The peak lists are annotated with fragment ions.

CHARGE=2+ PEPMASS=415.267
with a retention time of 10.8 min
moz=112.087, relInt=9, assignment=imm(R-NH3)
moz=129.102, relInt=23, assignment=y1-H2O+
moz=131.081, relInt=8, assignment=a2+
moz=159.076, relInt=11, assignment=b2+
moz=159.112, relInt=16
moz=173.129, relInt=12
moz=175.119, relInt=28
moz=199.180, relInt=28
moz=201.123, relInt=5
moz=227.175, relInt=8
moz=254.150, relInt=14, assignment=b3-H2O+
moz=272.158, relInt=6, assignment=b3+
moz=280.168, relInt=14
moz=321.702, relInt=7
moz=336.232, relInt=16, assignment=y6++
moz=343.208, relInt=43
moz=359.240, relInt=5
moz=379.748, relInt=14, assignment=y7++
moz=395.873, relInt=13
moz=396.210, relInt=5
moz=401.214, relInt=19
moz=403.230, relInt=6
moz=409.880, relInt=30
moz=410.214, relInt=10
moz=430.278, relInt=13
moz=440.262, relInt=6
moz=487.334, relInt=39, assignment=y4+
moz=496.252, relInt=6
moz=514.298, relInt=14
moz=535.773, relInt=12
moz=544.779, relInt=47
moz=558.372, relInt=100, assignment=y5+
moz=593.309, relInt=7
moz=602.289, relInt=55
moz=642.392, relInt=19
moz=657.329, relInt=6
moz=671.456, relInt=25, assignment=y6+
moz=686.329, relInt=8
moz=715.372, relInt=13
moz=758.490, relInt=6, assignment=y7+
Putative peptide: ASIAALRK
Match confidence: confident
Could also be: n/a
Formula: C36H68N12O10
Calculated mass: 828.5181 Da
Share of listed intensity explained: 37%
Bond coverage: 4 of 7
Source protein: DNA repair protein RecN (Amuc_0877, B2UQH5)
Location: 349-356

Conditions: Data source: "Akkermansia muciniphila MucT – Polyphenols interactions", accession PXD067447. The specimen is from Akkermansia muciniphila ATCC BAA-835. The protein sample was treated with trypsin for digestion. Peptides were fragmented with HCD and the spectra were recorded on Orbitrap Exploris 480.